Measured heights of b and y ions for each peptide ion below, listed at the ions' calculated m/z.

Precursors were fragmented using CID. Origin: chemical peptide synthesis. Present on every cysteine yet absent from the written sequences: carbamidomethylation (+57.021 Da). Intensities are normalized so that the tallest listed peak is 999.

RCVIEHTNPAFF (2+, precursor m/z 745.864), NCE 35
313.155 : 56 <y2>
317.139 : 13 <b2>
384.192 : 9 <y3>
398.200 : 11 <b6^2>
416.207 : 7 <b3>
417.201 : 3 <y7^2>
448.724 : 16 <b7^2>
481.245 : 197 <y4>
505.745 : 204 <b8^2>
529.292 : 57 <b4>
538.264 : 3 <y9^2>
554.272 : 153 <b9^2>
589.790 : 826 <b10^2>
595.287 : 42 <y5>
658.334 : 99 <b5>
663.325 : 999 <b11^2>
667.814 : 8 <y11^2>
696.335 : 16 <y6>
795.393 : 91 <b6>
833.394 : 53 <y7>
896.441 : 83 <b7>
962.437 : 31 <y8>
1010.484 : 428 <b8>
1075.521 : 10 <y9>
1107.536 : 2 <b9>
1174.589 : 2 <y10>
1178.573 : 16 <b10>
1325.642 : 1 <b11>
1334.620 : 5 <y11>

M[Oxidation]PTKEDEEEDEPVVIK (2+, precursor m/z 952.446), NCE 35
346.143 : 20 <b3>
359.265 : 213 <y3>
458.334 : 25 <y4>
474.238 : 110 <b4>
488.700 : 5 <b8^2>
529.274 : 5 <y9^2>
553.221 : 15 <b9^2>
555.386 : 978 <y5>
593.796 : 5 <y10^2>
603.281 : 135 <b5>
610.735 : 124 <b10^2>
651.309 : 63 <y11^2>
675.256 : 90 <b11^2>
684.429 : 999 <y6>
718.308 : 288 <b6>
723.782 : 210 <b12^2>
773.317 : 334 <b13^2>
779.878 : 476 <y13^2>
799.456 : 338 <y7>
822.851 : 277 <b14^2>
830.402 : 653 <y14^2>
847.350 : 238 <b7>
878.928 : 313 <y15^2>
879.393 : 313 <b15^2>
928.499 : 415 <y8>
976.393 : 210 <b8>
1057.541 : 462 <y9>
1105.435 : 234 <b9>
1186.584 : 552 <y10>
1220.462 : 893 <b10>
1301.611 : 740 <y11>
1349.505 : 629 <b11>
1430.653 : 788 <y12>
1446.558 : 8 <b12>
1545.626 : 154 <b13>
1558.748 : 277 <y13>
1644.695 : 235 <b14>
1659.796 : 89 <y14>
1756.849 : 14 <y15>
1757.779 : 93 <b15>

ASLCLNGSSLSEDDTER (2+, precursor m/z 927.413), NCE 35
304.162 : 18 <y2>
405.209 : 138 <y3>
432.191 : 58 <b4>
520.236 : 169 <y4>
526.231 : 16 <y9^2>
545.275 : 101 <b5>
569.747 : 18 <y10^2>
598.257 : 92 <y11^2>
635.263 : 304 <y5>
655.279 : 25 <y12^2>
659.318 : 82 <b6>
716.340 : 50 <b7>
764.306 : 333 <y6>
791.836 : 366 <y14^2>
803.372 : 112 <b8>
848.378 : 251 <y15^2>
851.338 : 999 <y7>
890.404 : 87 <b9>
891.894 : 115 <y16^2>
964.422 : 274 <y8>
1003.488 : 79 <b10>
1051.454 : 549 <y9>
1090.520 : 49 <b11>
1138.486 : 275 <y10>
1195.507 : 517 <y11>
1219.562 : 64 <b12>
1309.550 : 513 <y12>
1334.589 : 50 <b13>
1422.634 : 208 <y13>
1449.616 : 70 <b14>
1550.664 : 37 <b15>
1582.665 : 31 <y14>
1679.707 : 35 <b16>

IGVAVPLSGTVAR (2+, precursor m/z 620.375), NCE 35
175.119 : 1 <y1>
246.156 : 3 <y2>
270.181 : 21 <b3>
341.218 : 105 <b4>
345.224 : 3 <y3>
352.208 : 1 <y7^2>
400.735 : 13 <y8^2>
440.287 : 352 <b5>
446.272 : 5 <y4>
450.269 : 9 <y9^2>
485.788 : 1 <y10^2>
503.294 : 36 <y5>
535.322 : 16 <y11^2>
537.340 : 6 <b6>
563.833 : 9 <y12^2>
590.326 : 17 <y6>
650.424 : 11 <b7>
703.410 : 6 <y7>
737.456 : 21 <b8>
794.477 : 2 <b9>
800.462 : 999 <y8>
895.525 : 2 <b10>
899.531 : 77 <y9>
970.568 : 54 <y10>
994.593 : 4 <b11>
1065.630 : 6 <b12>
1069.636 : 2 <y11>
1126.658 : 3 <y12>

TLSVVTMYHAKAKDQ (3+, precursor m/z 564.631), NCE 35
195.603 : 1 <y3^2>
215.139 : 53 <b2>
231.121 : 1 <y4^2>
262.103 : 1 <y2>
295.169 : 1 <y5^2>
302.171 : 10 <b3>
330.687 : 2 <y6^2>
390.198 : 3 <y3>
399.217 : 8 <y7^2>
401.239 : 8 <b4>
461.235 : 4 <y4>
500.308 : 15 <b5>
516.763 : 29 <b9^2>
589.330 : 3 <y5>
596.793 : 119 <y10^2>
601.356 : 6 <b6>
616.329 : 4 <b11^2>
646.327 : 195 <y11^2>
651.847 : 5 <b12^2>
660.367 : 21 <y6>
695.861 : 95 <y12^2>
715.895 : 28 <b13^2>
732.396 : 5 <b7>
739.377 : 999 <y13^2>
773.408 : 93 <b14^2>
795.919 : 6 <y14^2>
797.426 : 3 <y7>
895.459 : 2 <b8>
960.490 : 1 <y8>
1032.518 : 1 <b9>
1091.530 : 1 <y9>
1103.555 : 1 <b10>
1192.578 : 1 <y10>

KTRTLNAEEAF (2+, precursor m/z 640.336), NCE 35
230.150 : 4 <b2>
237.123 : 22 <y2>
357.716 : 8 <b6^2>
366.166 : 12 <y3>
386.251 : 26 <b3>
393.235 : 17 <b7^2>
457.756 : 117 <b8^2>
487.299 : 13 <b4>
495.209 : 26 <y4>
522.278 : 360 <b9^2>
525.764 : 4 <y9^2>
557.796 : 999 <b10^2>
576.288 : 78 <y10^2>
600.383 : 55 <b5>
680.289 : 21 <y6>
714.426 : 58 <b6>
785.463 : 77 <b7>
793.373 : 2 <y7>
894.420 : 4 <y8>
914.505 : 143 <b8>
1043.548 : 63 <b9>
1050.521 : 18 <y9>
1114.585 : 34 <b10>
1151.569 : 61 <y10>

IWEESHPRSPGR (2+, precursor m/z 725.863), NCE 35
232.140 : 10 <y2>
300.171 : 173 <b2>
329.193 : 218 <y3>
335.193 : 64 <y6^2>
403.723 : 113 <y7^2>
416.225 : 495 <y4>
429.213 : 91 <b3>
440.203 : 13 <b7^2>
447.239 : 999 <y8^2>
511.760 : 936 <y9^2>
558.256 : 103 <b4>
561.770 : 19 <b9^2>
572.326 : 40 <y5>
576.281 : 170 <y10^2>
610.296 : 165 <b10^2>
638.807 : 38 <b11^2>
645.288 : 78 <b5>
669.321 : 782 <y11^2>
669.379 : 782 <y6>
782.347 : 410 <b6>
806.438 : 85 <y7>
879.400 : 31 <b7>
893.470 : 103 <y8>
1022.513 : 31 <y9>
1035.501 : 333 <b8>
1122.533 : 157 <b9>
1151.555 : 27 <y10>
1219.585 : 13 <b10>
1276.607 : 201 <b11>
1337.635 : 2 <y11>

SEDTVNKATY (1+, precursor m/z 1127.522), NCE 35
332.109 : 19 <b3>
354.166 : 4 <y3>
433.157 : 29 <b4>
482.261 : 96 <y4>
532.225 : 99 <b5>
596.304 : 203 <y5>
646.268 : 58 <b6>
695.372 : 57 <y6>
774.363 : 145 <b7>
796.420 : 195 <y7>
845.400 : 999 <b8>
911.447 : 188 <y8>
946.448 : 612 <b9>
1040.490 : 9 <y9>

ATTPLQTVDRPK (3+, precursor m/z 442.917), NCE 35
147.113 : 7 <y1>
173.092 : 106 <b2>
200.637 : 43 <y3^2>
244.166 : 7 <y2>
258.150 : 4 <y4^2>
274.140 : 8 <b3>
307.685 : 7 <y5^2>
358.208 : 21 <y6^2>
371.193 : 7 <b4>
400.267 : 15 <y3>
478.780 : 12 <y8^2>
484.277 : 4 <b5>
515.294 : 51 <y4>
527.306 : 381 <y9^2>
542.293 : 5 <b10^2>
577.830 : 999 <y10^2>
590.820 : 7 <b11^2>
612.335 : 2 <b6>
614.362 : 12 <y5>
628.354 : 90 <y11^2>
713.383 : 1 <b7>
715.410 : 19 <y6>
843.468 : 1 <y7>
927.478 : 3 <b9>

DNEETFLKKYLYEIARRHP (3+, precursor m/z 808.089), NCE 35
230.077 : 32 <b2>
253.130 : 9 <y2>
283.169 : 7 <y4^2>
359.120 : 107 <b3>
409.231 : 52 <y3>
488.162 : 48 <b4>
489.232 : 18 <b8^2>
521.283 : 28 <y8^2>
565.332 : 22 <y4>
577.825 : 75 <y9^2>
589.210 : 44 <b5>
634.812 : 15 <b10^2>
636.369 : 31 <y5>
659.357 : 290 <y10^2>
691.354 : 33 <b11^2>
723.404 : 589 <y11^2>
736.278 : 105 <b6>
749.453 : 188 <y6>
787.452 : 999 <y12^2>
843.994 : 180 <y13^2>
849.362 : 27 <b7>
878.495 : 27 <y7>
893.949 : 17 <b14^2>
917.528 : 873 <y14^2>
929.467 : 16 <b15^2>
977.457 : 40 <b8>
1007.518 : 101 <b16^2>
1041.559 : 77 <y8>
1085.568 : 271 <b17^2>
1105.552 : 54 <b9>
1154.098 : 12 <b18^2>
1154.116 : 12 <y18^2>
1154.643 : 183 <y9>
1268.616 : 6 <b10>
1317.706 : 20 <y10>
1381.700 : 5 <b11>
1673.806 : 16 <b13>
1786.890 : 5 <b14>
1857.927 : 3 <b15>

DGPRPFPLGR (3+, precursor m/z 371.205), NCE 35
173.056 : 101 <b2>
173.116 : 101 <y3^2>
175.119 : 45 <y1>
213.608 : 31 <b4^2>
221.642 : 926 <y4^2>
232.140 : 302 <y2>
262.135 : 40 <b5^2>
270.108 : 8 <b3>
295.176 : 6 <y5^2>
335.669 : 787 <b6^2>
343.703 : 110 <y6^2>
345.224 : 484 <y3>
384.195 : 324 <b7^2>
421.753 : 12 <y7^2>
440.737 : 164 <b8^2>
442.277 : 999 <y4>
470.280 : 478 <y8^2>
498.791 : 52 <y9^2>
523.262 : 20 <b5>
589.346 : 14 <y5>
670.331 : 276 <b6>
686.398 : 11 <y6>
767.383 : 1 <b7>
842.500 : 1 <y7>

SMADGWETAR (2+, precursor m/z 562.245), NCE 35
175.119 : 24 <y1>
219.080 : 231 <b2>
246.156 : 52 <y2>
290.117 : 104 <b3>
331.666 : 3 <y5^2>
347.204 : 155 <y3>
360.177 : 6 <y6^2>
405.144 : 139 <b4>
417.691 : 3 <y7^2>
453.209 : 165 <y8^2>
462.165 : 72 <b5>
476.246 : 355 <y4>
518.729 : 43 <y9^2>
648.245 : 150 <b6>
662.326 : 165 <y5>
719.347 : 369 <y6>
777.287 : 84 <b7>
834.374 : 403 <y7>
878.335 : 32 <b8>
905.411 : 999 <y8>
949.372 : 38 <b9>
1036.452 : 1 <y9>

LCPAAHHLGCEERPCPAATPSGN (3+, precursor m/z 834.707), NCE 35
274.122 : 211 <b2>
277.114 : 58 <y3>
325.658 : 33 <b6^2>
371.175 : 17 <b3>
374.167 : 999 <y4>
394.187 : 324 <b7^2>
442.212 : 614 <b4>
450.729 : 15 <b8^2>
475.215 : 466 <y5>
479.240 : 11 <b9^2>
513.249 : 42 <b5>
546.252 : 76 <y6>
559.255 : 52 <b10^2>
564.267 : 37 <y11^2>
617.289 : 21 <y7>
623.776 : 74 <b11^2>
628.788 : 54 <y12^2>
650.308 : 98 <b6>
688.298 : 117 <b12^2>
714.342 : 131 <y8>
766.348 : 291 <b13^2>
773.325 : 180 <y14^2>
787.367 : 70 <b7>
801.835 : 101 <y15^2>
858.377 : 23 <y16^2>
894.890 : 88 <b15^2>
900.451 : 78 <b8>
926.907 : 64 <y17^2>
957.472 : 39 <b9>
971.425 : 113 <y10>
1030.955 : 30 <y19^2>
1066.474 : 904 <y20^2>
1117.503 : 29 <b10>
1127.526 : 30 <y11>
1195.015 : 4 <y22^2>
1246.546 : 18 <b11>
1256.569 : 20 <y12>
1375.588 : 24 <b12>
1385.611 : 2 <y13>
1531.689 : 2 <b13>
1545.642 : 3 <y14>
1852.807 : 3 <y17>